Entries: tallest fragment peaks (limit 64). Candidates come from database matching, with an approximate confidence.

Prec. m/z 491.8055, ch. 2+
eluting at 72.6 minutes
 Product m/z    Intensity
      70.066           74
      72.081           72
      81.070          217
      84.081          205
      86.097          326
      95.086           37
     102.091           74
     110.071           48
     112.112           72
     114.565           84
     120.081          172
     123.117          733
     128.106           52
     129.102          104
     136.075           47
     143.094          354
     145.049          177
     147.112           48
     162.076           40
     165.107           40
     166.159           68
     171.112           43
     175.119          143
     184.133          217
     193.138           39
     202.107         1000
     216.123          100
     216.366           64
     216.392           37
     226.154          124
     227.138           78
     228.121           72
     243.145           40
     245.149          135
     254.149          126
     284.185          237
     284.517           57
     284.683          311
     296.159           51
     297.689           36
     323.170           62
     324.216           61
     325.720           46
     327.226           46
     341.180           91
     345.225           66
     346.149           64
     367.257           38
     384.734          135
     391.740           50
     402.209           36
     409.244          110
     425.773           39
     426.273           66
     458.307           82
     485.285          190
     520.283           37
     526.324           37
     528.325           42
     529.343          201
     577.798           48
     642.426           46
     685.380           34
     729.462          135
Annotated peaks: 86.097 immonium L/I, 529.343 y5+, 175.119 y1+, 729.462 y7+, 254.149 b2+, 226.154 a2+, 341.180 b3+, 458.307 y4+, 112.112 a1+, 345.225 y3+, 323.170 b3-H2O+, 642.426 y6+
Proposed sequence: [+26.0157]-LNSLAIGLR (strong)
Modifications: an acetaldehyde adduct on the N-terminus; Share of listed intensity explained: 19%; Bonds covered: 6 of 8; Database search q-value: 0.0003; Source protein: Delta-1-pyrroline-5-carboxylate synthase (Aldh18a1, Q9Z110); Organism: Mus musculus

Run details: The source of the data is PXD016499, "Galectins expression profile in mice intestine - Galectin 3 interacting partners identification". Source organism: Mus musculus. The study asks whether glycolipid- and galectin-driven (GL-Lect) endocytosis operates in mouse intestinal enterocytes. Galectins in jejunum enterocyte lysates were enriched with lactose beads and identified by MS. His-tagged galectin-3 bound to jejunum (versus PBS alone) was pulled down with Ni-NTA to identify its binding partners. The enzyme used for digestion was trypsin. Note that fragmentation was by HCD.